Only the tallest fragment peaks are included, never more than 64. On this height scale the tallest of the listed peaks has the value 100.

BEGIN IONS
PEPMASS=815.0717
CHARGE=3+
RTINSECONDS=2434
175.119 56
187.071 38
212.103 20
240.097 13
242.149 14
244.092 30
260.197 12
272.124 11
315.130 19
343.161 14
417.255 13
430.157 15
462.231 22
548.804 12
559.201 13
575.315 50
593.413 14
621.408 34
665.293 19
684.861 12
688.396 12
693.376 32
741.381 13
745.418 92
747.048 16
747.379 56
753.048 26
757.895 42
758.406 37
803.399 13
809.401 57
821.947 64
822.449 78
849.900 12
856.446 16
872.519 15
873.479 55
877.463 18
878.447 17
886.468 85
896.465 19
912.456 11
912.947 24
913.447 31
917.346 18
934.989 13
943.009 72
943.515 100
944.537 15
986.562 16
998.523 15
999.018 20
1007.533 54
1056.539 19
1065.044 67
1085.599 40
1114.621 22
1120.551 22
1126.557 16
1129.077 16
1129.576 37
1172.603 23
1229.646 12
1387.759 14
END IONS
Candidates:
1. GEQDELEKERDQLQGILASER, high, 99%
PTMs: none | Theoretical neutral mass: 2442.1987 Da | Mass error: -2.2 ppm | Backbone bonds with an ion: 17 of 20 | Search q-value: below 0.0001 | Precursor neutral mass: 2442.193 Da | Order not fixed by the main ion series: G1-E2, A18-E20
Fragment matches: 175.119 y1+ | 187.071 b2+ | 242.149 int QL | 244.092 int QD | 315.130 b3+ | 430.157 b4+ | 462.231 y4+ | 548.804 y10-H2O++ | 559.201 b5+ | 575.315 y5+ | 665.293 b11++ | 684.861 y12-NH3++ | 688.396 y6+ | 693.376 y12++ | 745.418 y7+ | 753.048 y19+++ | 757.895 y13++ | 809.401 precursor-NH3+++ | 821.947 y14++ | 822.449 y14++ isotope | 849.900 b14++ | 856.446 y8-NH3+ | 873.479 y8+ | 877.463 y15-H2O++ | 886.468 y15++ | 943.009 y16++ | 943.515 y16++ isotope | 986.562 y9+ | 998.523 y17-H2O++ | 999.018 y17-NH3++ | 1007.533 y17++ | 1056.539 y18-NH3++ | 1065.044 y18++ | 1114.621 y10+ | 1120.551 y19-NH3++ | 1129.077 y19++ | 1129.576 y19++ isotope | 1229.646 y11+

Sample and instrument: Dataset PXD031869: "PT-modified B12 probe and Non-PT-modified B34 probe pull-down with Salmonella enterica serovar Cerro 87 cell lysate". Organism of origin: Salmonella enterica subsp. enterica serovar Cerro. Streptavidin bead pull-down with biotinylated DNA probes, SDS-PAGE, in-gel trypsin digestion, Strata X desalting, nano-LC C18 (44 min gradient), Q Exactive HCD MS/MS, Mascot search. Sample conditions: strain: Cerro 87; material: cell lysate pull-down; medium: LB; treatment: PT-modified DNA probe B12 pull-down. The protease used was trypsin. Acquisition instrument: Q Exactive.